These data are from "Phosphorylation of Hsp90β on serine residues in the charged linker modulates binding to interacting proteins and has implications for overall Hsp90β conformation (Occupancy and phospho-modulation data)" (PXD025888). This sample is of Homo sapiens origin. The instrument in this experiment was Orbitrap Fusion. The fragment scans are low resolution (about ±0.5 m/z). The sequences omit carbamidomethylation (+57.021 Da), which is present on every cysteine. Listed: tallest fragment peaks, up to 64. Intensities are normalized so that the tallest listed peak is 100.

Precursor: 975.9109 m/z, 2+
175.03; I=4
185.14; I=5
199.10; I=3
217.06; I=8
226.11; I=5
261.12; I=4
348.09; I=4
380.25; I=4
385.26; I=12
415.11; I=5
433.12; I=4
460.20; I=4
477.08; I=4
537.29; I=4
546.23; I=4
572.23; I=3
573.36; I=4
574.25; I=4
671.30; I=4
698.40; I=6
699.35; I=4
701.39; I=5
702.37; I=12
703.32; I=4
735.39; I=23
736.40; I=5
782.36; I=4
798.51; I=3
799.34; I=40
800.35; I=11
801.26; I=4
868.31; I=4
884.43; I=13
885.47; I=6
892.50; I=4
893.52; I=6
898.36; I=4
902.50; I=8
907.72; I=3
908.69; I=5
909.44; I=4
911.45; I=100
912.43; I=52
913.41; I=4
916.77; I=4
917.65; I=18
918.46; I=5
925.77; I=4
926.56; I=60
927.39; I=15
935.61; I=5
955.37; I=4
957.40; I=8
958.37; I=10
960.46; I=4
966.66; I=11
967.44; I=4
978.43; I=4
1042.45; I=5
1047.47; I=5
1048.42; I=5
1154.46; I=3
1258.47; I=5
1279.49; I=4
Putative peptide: SESEMETDSGVPQNTGM(+15.99)K(+8.01) (very high, 99%)
Modifications: oxidation on M17 and a heavy SILAC label on K18; Elemental formula: C69[13C]6H123N19[15N]2O35S2; Theoretical neutral mass: 1949.8074 Da; Mass error: -0.1 ppm; Intensity explained: 23%; Cleavages seen: 10 of 17; Protein: La-related protein 7 (LARP7, Q4G0J3); Location: 411-428; Protein's organism: Homo sapiens; Observed mass: 1949.807 Da
Marked peaks: [(199.10, "b2-H2O"), (217.06, "b2"), (415.11, "b4-H2O"), (433.12, "b4"), (460.20, "y4"), (546.23, "b5-H2O"), (574.25, "y5"), (702.37, "y6"), (703.32, "y6+i"), (782.36, "y7-NH3"), (799.34, "y7"), (800.35, "y7+i"), (898.36, "y8"), (909.44, "b8"), (955.37, "y9"), (966.66, "precursor-H2O^2"), (978.43, "b9-H2O"), (1042.45, "y10"), (1258.47, "y12")]